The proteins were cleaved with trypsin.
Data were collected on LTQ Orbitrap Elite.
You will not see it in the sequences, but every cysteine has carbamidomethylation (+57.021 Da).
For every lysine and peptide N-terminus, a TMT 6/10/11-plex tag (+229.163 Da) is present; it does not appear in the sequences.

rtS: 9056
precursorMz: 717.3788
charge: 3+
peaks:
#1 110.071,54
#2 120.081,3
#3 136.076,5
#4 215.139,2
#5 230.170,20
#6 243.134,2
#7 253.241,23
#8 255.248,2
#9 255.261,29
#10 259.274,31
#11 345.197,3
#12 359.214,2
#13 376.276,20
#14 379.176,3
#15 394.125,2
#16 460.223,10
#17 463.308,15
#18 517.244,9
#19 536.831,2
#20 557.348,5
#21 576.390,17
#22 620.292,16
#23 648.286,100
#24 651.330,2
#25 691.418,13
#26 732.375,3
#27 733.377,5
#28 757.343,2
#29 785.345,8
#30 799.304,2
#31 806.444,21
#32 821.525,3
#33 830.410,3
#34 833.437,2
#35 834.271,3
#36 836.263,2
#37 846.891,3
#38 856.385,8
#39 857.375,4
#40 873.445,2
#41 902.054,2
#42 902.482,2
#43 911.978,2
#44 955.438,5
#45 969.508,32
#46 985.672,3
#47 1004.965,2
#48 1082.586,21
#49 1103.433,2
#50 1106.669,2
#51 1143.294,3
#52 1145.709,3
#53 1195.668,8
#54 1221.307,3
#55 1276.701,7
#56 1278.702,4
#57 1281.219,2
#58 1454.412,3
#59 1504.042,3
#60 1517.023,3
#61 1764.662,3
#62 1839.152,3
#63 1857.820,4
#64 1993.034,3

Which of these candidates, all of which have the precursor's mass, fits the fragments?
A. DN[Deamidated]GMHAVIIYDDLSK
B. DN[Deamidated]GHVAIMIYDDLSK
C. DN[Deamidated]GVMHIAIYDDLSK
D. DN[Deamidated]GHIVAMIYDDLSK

Answer: A

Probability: 0.99
Peak labels:
mz,ion
110.071,imm H
136.076,imm Y
230.170,whole tag
345.197,b1
376.276,y1
394.125,int(YDD)
460.223,b2
463.308,y2
517.244,b3
576.390,y3
620.292,a4
648.286,b4
691.418,y4
785.345,b5
806.444,y5
856.385,b6
955.438,b7
969.508,y6
1082.586,y7
1195.668,y8